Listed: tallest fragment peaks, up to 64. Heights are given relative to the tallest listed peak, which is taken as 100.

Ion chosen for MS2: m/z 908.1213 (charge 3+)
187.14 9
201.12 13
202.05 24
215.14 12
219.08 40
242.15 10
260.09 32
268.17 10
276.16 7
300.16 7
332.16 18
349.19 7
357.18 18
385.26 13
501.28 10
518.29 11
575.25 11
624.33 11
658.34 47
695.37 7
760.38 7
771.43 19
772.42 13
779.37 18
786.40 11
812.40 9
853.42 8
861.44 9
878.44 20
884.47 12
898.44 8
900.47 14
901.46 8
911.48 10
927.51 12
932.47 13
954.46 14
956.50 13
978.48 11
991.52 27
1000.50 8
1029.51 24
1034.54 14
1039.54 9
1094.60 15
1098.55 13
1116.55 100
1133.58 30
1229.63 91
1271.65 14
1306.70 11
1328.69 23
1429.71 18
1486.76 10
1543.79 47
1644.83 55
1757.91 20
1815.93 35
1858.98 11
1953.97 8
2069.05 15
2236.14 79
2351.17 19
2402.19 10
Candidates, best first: no confident match
Measured neutral mass: 2721.342 Da

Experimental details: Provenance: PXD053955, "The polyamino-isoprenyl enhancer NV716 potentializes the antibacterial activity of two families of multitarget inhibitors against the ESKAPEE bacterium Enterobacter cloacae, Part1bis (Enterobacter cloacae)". In terms of species, the sample is from Enterobacter cloacae. Recorded for this sample: strain: ATCC 23355; material: cell lysate; extract: streptavidin enrichment of click-labelled proteins. Enzyme: trypsin. The instrument was Q Exactive Plus. Fragments with a clear isotope pattern were recalculated as singly charged ions.